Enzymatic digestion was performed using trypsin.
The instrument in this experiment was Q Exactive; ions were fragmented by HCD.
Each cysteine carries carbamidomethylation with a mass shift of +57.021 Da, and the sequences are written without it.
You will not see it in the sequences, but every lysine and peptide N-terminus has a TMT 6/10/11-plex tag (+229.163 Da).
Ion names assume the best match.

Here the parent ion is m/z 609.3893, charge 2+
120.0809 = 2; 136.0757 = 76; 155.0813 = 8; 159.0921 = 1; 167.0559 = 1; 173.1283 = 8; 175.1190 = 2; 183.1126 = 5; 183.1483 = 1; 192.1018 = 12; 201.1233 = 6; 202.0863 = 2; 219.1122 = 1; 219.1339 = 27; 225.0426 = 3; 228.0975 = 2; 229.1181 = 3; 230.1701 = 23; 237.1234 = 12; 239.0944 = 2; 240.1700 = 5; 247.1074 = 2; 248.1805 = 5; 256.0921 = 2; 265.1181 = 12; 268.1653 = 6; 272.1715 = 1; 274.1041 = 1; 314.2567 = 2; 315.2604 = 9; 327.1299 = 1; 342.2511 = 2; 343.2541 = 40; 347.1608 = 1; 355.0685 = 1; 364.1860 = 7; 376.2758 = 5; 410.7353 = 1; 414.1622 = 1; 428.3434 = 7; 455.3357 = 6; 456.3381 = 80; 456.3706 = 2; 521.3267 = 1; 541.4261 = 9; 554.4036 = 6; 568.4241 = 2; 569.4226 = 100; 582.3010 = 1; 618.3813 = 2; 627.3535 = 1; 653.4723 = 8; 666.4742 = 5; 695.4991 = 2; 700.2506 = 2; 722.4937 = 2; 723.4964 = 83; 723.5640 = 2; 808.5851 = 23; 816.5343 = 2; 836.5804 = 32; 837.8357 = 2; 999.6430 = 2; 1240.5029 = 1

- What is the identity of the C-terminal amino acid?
  V = valine.

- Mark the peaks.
  219.1339 y(2) +TV
343.2541 b(1) +L
456.3381 b(2) +L
569.4226 b(3) +L
666.4742 b(4) +P
723.4964 b(5) +G
836.5804 b(6) +I
999.6430 b(7) +Y
201.1233 y(2)-H2O
364.1860 y(3)-H2O
315.2604 a(1)
428.3434 a(2)
541.4261 a(3)
695.4991 a(5)
808.5851 a(6)
155.0813 internal-PG
237.1234 internal-YT-CO
247.1074 internal-YT-H2O
265.1181 internal-YT
268.1653 internal-LPG
136.0757 immonium Y
230.1701 intact tag

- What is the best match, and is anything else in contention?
  LLLPGIYTV [0.99]